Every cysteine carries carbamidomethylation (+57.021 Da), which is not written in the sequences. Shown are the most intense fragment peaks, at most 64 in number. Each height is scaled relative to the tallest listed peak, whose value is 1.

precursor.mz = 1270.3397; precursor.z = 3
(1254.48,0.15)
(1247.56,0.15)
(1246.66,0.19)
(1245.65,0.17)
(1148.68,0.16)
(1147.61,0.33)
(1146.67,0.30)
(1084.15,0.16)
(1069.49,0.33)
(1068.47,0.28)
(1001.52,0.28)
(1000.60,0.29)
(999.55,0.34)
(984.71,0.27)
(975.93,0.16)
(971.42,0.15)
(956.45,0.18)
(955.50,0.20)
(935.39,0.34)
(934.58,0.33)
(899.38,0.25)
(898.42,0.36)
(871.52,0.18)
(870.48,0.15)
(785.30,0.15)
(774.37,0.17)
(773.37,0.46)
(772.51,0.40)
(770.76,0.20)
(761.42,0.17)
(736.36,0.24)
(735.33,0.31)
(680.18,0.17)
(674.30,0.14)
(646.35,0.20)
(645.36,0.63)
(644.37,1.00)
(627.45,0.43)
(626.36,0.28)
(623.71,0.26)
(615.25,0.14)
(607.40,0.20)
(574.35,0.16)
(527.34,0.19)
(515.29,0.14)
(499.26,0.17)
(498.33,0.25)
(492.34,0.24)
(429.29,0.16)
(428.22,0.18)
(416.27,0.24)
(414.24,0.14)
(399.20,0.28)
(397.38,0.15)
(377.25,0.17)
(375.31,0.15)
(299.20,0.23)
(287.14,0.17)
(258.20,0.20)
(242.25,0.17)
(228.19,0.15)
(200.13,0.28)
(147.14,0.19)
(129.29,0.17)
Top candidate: VAALHDQYGINAAQSAQEVAQVADIVFGAVKPGIMVK
ID confidence: high
Calculated mass: 3807.9982 Da | Mass error: -0.2 ppm | Measured neutral mass: 3807.997 Da | Order not shown by the fragments: V1-A3, L4-H5, I10-A12, A13-E18, A20-I25, G28-A29, P32-I34, M35-V36
Fragment assignments:
(1254.48,0.15) <?>
(1247.56,0.15) <?>
(1246.66,0.19) <?>
(1245.65,0.17) <y12>
(1148.68,0.16) <?>
(1147.61,0.33) <?>
(1146.67,0.30) <y11>
(1084.15,0.16) <?>
(1069.49,0.33) <?>
(1068.47,0.28) <b10 or y31+++>
(1001.52,0.28) <?>
(1000.60,0.29) <?>
(999.55,0.34) <y10>
(984.71,0.27) <?>
(975.93,0.16) <?>
(971.42,0.15) <y19++ or y29+++>
(956.45,0.18) <?>
(955.50,0.20) <b9>
(935.39,0.34) <?>
(934.58,0.33) <b18++>
(899.38,0.25) <b8 iso1>
(898.42,0.36) <b8>
(871.52,0.18) <y8>
(870.48,0.15) <?>
(785.30,0.15) <?>
(774.37,0.17) <?>
(773.37,0.46) <?>
(772.51,0.40) <y7>
(770.76,0.20) <?>
(761.42,0.17) <?>
(736.36,0.24) <?>
(735.33,0.31) <b7>
(680.18,0.17) <?>
(674.30,0.14) <?>
(646.35,0.20) <?>
(645.36,0.63) <?>
(644.37,1.00) <y6>
(627.45,0.43) <b12++>
(626.36,0.28) <y6-H2O>
(623.71,0.26) <?>
(615.25,0.14) <y18+++>
(607.40,0.20) <b6>
(574.35,0.16) <?>
(527.34,0.19) <?>
(515.29,0.14) <?>
(499.26,0.17) <?>
(498.33,0.25) <?>
(492.34,0.24) <b5>
(429.29,0.16) <?>
(428.22,0.18) <?>
(416.27,0.24) <?>
(414.24,0.14) <?>
(399.20,0.28) <?>
(397.38,0.15) <?>
(377.25,0.17) <y3>
(375.31,0.15) <?>
(299.20,0.23) <?>
(287.14,0.17) <?>
(258.20,0.20) <?>
(242.25,0.17) <b3>
(228.19,0.15) <y2-H2O>
(200.13,0.28) <?>
(147.14,0.19) <y1>
(129.29,0.17) <?>

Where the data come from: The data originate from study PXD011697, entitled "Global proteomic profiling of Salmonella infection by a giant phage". The specimen is from Salmonella phage SPN3US. Sample details: material: cells; medium: M9CA medium with glucose. The peptides come from proteins digested with trypsin. The instrument used was Orbitrap Fusion Lumos. The fragment scans are low resolution (about ±0.5 m/z).